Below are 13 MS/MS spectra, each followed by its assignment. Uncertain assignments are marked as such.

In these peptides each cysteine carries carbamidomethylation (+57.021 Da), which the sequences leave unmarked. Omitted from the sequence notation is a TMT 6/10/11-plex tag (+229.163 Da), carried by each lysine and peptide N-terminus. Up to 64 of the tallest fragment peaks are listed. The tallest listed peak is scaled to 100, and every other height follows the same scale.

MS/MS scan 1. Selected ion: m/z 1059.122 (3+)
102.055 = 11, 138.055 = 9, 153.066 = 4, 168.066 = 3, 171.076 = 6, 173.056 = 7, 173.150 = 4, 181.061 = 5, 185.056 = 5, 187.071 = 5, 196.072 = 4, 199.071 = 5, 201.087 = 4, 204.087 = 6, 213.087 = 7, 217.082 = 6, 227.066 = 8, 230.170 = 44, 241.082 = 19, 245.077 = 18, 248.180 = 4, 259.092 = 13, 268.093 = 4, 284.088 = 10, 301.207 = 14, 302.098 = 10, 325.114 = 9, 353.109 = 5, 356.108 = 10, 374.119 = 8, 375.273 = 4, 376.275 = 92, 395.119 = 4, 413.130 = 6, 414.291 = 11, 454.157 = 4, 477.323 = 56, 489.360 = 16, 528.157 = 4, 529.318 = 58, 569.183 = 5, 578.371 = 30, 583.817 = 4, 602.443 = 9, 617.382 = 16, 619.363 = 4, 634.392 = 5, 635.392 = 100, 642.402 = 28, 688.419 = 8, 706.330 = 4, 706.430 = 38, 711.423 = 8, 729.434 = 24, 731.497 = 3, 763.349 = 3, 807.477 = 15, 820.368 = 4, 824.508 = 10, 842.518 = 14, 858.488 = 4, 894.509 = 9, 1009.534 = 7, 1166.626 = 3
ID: none found

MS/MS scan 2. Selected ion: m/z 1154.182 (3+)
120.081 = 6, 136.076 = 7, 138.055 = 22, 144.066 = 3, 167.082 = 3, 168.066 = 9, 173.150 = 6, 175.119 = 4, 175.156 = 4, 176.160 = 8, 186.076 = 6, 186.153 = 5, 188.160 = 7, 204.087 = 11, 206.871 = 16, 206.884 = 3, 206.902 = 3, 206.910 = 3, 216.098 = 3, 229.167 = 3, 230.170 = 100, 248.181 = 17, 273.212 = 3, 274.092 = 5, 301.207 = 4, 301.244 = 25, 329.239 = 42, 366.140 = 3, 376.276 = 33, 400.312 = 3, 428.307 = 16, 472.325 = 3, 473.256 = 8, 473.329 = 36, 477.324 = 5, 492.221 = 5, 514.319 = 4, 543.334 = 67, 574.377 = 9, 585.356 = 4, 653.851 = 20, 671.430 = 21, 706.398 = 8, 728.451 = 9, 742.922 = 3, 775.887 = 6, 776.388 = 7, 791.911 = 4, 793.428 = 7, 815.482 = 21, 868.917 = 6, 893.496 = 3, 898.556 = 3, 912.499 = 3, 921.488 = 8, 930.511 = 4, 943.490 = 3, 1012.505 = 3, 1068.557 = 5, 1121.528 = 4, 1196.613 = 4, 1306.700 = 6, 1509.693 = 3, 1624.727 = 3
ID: no confident match

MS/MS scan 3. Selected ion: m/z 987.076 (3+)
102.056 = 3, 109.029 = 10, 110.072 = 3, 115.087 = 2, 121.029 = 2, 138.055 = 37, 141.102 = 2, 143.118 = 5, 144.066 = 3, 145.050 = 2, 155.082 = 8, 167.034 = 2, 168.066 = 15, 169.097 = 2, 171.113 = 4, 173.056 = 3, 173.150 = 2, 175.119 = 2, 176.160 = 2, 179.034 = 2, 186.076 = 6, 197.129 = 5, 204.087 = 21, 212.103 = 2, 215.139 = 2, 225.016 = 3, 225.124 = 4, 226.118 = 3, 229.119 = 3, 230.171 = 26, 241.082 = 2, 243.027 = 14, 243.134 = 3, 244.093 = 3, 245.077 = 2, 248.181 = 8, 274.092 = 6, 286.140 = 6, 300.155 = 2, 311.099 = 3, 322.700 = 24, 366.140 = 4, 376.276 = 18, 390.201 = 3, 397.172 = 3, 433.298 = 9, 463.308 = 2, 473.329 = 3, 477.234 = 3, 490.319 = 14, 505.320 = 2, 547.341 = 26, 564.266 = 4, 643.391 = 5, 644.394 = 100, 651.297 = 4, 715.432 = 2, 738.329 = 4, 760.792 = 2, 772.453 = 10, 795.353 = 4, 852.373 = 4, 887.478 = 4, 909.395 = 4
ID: no confident match

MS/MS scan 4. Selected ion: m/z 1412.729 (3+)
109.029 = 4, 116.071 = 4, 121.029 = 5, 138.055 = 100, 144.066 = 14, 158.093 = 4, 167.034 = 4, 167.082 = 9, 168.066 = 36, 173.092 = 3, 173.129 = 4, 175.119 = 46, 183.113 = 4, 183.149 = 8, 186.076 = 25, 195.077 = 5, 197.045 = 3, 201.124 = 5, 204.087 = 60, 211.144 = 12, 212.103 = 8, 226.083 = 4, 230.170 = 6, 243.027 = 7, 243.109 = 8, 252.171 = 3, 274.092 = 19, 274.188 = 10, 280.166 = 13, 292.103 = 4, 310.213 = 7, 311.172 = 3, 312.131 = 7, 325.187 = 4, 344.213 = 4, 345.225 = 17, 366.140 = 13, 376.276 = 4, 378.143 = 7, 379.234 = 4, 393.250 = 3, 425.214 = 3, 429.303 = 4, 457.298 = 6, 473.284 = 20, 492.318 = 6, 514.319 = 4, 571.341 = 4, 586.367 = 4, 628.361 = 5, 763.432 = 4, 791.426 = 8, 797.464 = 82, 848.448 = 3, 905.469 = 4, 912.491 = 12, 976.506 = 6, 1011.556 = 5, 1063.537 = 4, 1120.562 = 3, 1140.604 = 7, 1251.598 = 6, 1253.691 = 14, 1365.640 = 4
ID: no reliable match

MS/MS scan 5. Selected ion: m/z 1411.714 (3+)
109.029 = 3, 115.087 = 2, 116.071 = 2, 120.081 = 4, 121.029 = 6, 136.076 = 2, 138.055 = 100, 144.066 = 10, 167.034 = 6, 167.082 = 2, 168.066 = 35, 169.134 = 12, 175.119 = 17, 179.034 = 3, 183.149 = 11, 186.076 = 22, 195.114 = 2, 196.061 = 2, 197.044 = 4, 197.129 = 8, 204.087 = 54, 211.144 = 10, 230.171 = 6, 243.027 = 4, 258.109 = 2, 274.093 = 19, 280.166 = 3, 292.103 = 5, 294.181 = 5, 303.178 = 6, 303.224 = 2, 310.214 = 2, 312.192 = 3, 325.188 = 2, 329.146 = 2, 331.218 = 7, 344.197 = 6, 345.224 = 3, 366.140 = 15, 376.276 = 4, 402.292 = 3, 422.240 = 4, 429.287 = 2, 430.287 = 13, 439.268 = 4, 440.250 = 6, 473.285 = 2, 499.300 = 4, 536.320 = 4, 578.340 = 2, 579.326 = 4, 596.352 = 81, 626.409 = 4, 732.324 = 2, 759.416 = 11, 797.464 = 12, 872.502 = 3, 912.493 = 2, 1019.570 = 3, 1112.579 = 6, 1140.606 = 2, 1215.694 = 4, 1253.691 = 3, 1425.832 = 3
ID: no peptide assigned

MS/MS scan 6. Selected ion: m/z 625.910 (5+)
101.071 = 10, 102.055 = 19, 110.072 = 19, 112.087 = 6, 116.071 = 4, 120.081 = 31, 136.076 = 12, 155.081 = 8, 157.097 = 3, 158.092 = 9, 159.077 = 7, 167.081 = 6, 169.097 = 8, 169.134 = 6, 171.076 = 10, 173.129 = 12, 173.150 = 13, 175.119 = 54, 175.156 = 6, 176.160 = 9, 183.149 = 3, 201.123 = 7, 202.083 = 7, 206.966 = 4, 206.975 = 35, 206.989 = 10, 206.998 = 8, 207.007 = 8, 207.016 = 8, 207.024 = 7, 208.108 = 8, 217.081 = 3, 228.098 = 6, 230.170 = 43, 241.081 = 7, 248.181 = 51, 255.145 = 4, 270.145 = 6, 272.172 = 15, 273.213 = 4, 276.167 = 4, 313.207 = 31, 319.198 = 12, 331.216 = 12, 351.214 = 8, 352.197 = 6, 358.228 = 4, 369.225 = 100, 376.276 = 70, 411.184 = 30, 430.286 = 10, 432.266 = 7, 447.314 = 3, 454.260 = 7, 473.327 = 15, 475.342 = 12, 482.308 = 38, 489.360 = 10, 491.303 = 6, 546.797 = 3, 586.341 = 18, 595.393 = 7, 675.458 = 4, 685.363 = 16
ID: unknown

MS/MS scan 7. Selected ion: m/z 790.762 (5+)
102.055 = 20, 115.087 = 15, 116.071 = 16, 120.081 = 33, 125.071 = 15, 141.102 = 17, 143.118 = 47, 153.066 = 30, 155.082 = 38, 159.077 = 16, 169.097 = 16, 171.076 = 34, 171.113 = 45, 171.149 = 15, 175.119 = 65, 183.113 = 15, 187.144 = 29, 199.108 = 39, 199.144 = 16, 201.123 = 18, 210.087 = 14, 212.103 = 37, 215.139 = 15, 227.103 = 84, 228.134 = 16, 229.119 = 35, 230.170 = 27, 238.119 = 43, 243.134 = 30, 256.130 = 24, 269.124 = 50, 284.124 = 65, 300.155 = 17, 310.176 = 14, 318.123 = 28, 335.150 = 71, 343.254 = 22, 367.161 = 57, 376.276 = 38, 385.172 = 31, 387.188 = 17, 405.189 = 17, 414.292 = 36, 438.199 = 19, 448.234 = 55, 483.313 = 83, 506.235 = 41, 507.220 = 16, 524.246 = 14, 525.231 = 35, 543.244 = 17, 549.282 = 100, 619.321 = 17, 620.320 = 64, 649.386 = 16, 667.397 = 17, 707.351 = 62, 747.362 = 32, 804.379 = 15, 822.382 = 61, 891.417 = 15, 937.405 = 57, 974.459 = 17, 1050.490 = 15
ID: no reliable match

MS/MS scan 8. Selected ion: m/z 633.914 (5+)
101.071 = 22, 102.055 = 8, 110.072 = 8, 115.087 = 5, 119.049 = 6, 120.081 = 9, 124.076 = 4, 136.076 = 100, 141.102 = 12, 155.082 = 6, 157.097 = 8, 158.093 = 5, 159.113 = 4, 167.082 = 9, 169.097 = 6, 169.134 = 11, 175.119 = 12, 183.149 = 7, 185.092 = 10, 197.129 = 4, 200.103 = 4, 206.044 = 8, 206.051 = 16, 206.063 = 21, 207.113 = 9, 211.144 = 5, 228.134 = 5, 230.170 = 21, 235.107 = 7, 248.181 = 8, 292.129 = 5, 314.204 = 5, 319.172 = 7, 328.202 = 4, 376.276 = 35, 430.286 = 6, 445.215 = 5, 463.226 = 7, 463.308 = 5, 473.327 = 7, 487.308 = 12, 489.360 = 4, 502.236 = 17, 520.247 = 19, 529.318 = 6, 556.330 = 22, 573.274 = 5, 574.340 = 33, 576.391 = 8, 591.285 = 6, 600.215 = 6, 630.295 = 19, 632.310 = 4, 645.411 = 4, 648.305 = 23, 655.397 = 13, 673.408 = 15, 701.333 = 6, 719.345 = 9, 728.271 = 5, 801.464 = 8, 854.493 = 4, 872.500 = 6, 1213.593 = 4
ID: unidentified

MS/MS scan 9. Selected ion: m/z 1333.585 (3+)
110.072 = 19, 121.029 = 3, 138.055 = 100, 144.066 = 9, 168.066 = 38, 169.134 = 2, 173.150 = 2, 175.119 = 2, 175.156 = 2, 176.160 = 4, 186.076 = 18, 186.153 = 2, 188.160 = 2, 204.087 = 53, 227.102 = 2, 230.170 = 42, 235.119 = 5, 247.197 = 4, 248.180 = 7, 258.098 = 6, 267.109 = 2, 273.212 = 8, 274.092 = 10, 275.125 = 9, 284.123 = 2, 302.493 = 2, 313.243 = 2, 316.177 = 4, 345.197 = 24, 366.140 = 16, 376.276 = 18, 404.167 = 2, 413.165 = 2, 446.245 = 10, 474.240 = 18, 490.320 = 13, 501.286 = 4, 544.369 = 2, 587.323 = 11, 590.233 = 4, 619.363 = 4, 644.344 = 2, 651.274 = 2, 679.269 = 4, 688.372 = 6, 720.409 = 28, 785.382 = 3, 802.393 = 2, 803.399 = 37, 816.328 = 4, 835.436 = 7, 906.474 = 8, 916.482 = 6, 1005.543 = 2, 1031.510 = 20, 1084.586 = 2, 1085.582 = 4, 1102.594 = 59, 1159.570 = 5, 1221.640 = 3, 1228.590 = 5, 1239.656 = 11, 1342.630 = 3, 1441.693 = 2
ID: no confident match

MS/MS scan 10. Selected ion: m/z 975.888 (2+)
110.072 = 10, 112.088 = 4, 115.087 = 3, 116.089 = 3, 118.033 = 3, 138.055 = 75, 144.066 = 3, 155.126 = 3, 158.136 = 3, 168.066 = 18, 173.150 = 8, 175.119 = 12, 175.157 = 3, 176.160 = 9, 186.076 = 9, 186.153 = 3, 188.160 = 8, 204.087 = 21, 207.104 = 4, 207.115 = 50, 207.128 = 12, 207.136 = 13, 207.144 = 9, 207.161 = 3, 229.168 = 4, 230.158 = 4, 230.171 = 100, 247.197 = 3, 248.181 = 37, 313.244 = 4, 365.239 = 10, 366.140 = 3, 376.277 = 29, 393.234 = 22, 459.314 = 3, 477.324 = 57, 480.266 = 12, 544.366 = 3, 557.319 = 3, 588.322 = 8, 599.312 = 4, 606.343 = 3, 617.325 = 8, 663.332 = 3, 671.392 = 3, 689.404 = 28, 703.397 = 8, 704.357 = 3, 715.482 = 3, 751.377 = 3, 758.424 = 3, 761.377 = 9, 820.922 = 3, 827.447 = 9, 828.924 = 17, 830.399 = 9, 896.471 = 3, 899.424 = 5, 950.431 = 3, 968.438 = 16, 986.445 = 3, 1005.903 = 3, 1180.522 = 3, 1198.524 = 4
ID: YSHSGS[+79.9663]S[+79.9663]S[+79.9663]PDTK - firm
Interpreted peaks: 110.07 Imm-H | 230.17 intact tag | 365.24 a1 | 376.28 y1 | 393.23 b1 | 459.31 y2-H2O | 477.32 y2 | 480.27 b2 | 599.31 b3-H2O | 617.33 b3 | 671.39 y4-H2O | 689.40 y4 | 704.36 b4 | 758.42 y5-H3PO4 | 761.38 b5 | 830.40 b6-H3PO4

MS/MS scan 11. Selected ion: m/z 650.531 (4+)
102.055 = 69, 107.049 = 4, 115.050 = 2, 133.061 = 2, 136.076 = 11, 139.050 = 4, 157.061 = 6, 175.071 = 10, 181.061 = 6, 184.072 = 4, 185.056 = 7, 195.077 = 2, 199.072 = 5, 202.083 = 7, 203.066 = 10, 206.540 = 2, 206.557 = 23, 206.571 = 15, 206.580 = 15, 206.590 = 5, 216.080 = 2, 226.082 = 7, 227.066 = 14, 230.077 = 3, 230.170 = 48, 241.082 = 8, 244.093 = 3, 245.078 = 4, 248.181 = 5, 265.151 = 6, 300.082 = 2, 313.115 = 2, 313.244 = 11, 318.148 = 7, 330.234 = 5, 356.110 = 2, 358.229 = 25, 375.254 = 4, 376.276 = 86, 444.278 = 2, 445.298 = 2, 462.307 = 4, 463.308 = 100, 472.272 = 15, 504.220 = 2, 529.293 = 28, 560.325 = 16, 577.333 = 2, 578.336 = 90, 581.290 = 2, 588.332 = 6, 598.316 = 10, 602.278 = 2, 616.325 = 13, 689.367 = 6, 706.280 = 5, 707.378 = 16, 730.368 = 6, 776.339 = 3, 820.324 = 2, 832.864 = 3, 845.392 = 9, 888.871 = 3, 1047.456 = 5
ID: unassigned

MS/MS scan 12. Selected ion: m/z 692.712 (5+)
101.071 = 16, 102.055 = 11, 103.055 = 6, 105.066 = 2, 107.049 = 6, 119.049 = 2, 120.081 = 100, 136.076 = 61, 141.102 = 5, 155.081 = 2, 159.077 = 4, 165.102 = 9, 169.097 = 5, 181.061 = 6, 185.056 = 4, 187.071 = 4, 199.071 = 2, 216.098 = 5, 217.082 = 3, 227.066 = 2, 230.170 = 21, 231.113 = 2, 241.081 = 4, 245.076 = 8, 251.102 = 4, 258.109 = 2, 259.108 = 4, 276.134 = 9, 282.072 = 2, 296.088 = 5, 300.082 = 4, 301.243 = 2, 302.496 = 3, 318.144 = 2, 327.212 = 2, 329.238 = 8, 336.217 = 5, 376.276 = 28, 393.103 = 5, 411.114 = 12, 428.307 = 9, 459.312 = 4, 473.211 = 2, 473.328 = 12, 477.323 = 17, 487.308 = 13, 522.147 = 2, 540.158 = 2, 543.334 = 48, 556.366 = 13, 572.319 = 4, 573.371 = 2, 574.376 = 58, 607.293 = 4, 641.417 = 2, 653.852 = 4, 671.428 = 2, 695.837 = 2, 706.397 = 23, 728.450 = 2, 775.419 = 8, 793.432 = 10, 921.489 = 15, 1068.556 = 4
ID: unassigned

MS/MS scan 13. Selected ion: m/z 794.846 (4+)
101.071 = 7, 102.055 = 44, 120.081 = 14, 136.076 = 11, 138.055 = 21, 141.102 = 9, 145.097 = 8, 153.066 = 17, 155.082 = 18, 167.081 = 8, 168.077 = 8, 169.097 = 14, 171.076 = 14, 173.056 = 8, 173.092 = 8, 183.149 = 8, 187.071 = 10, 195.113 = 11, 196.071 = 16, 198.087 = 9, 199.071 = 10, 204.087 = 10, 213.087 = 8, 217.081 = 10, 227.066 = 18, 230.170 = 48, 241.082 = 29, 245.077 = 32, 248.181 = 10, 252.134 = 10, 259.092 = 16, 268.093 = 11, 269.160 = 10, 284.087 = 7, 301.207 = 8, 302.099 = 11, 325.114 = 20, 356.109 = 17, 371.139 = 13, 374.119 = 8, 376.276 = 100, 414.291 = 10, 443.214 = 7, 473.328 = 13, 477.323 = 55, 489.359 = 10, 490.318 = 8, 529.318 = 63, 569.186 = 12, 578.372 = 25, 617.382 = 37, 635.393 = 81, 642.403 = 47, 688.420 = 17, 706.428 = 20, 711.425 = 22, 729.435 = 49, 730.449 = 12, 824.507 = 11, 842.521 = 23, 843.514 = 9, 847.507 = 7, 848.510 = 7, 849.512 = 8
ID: unknown

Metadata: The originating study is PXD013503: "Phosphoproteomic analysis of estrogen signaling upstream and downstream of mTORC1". In terms of species, the sample is from Homo sapiens. The study examines how estrogen signaling in breast cancer cells acts upstream and downstream of mTORC1 by comparing phosphoproteomes of cells treated with estrogen alone or with estrogen plus the mTOR inhibitor rapamycin. The samples were TMT-labelled and pooled, and each run holds all conditions mixed. Instrument for these spectra: Q Exactive.